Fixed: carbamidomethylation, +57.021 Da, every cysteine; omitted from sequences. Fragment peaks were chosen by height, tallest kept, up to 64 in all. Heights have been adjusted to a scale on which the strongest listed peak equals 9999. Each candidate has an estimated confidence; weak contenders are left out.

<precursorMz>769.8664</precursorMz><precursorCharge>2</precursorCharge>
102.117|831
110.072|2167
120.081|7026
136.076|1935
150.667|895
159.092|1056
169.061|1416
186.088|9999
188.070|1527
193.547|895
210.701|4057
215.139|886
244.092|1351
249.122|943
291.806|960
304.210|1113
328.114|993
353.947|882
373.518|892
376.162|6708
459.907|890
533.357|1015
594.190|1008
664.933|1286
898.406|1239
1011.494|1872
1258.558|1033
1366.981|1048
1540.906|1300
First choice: ANVNEILDFFHGY (0.85)
Modifications: none; Monoisotopic mass: 1537.7201 Da; Mass error: -1.2 ppm; Bond coverage: 4 of 12; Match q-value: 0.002; Protein match: RNA-binding protein 12B (RBM12B, Q8IXT5); Location: 936-948; Order taken from the database: A1-N2, V3-E5, L7-F10, H11-Y13
Explained peaks:
102.117|831 = n/a
110.072|2167 = Imm-H
120.081|7026 = Imm-F
136.076|1935 = Imm-Y
150.667|895 = n/a
159.092|1056 = n/a
169.061|1416 = b_2-NH3
186.088|9999 = b_2
188.070|1527 = n/a
193.547|895 = n/a
210.701|4057 = n/a
215.139|886 = n/a
244.092|1351 = internal NE
249.122|943 = n/a
291.806|960 = n/a
304.210|1113 = n/a
328.114|993 = n/a
353.947|882 = n/a
373.518|892 = n/a
376.162|6708 = y_3
459.907|890 = n/a
533.357|1015 = n/a
594.190|1008 = n/a
664.933|1286 = n/a
898.406|1239 = y_7
1011.494|1872 = y_8
1258.558|1033 = n/a
1366.981|1048 = n/a
1540.906|1300 = n/a

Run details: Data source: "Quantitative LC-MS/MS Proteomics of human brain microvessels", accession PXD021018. The analysed material came from Homo sapiens. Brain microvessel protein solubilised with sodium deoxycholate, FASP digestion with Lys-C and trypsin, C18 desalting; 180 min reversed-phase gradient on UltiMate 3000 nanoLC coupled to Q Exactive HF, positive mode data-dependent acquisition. Sample details: material: brain microvessels; extract: tryptic peptides (FASP). Protein digestion was performed with trypsin. How were the spectra acquired? On Q Exactive HF, using HCD.